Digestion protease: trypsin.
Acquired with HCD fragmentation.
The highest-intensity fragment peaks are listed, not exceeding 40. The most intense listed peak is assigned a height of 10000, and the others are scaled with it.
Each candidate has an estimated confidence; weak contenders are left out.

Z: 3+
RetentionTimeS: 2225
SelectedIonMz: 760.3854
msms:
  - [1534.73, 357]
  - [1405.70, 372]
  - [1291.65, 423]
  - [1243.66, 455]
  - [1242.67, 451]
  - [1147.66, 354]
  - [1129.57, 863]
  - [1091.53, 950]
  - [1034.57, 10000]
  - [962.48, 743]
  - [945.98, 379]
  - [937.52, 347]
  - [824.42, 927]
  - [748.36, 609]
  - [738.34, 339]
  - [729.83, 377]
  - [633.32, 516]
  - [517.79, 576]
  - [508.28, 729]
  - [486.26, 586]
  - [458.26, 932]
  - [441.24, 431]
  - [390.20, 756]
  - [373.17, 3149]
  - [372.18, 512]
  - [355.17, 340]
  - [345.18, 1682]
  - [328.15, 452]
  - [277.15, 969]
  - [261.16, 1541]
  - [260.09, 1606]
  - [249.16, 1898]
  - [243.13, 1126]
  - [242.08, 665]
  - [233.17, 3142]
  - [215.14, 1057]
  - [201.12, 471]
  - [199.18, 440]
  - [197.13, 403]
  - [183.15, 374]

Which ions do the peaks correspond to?
233.17: a2
261.16: b2
355.17: internal EDK-H2O
372.18: internal EIE
373.17: internal EDK
390.20: b3
486.26: y4-H2O
633.32: y5
748.36: y6
824.42: y14 2+
962.48: y8
1091.53: y9
1291.65: y11
1405.70: y12
1534.73: y13

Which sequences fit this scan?
* FLEIEIENSIETLDEDKNK, high, 99%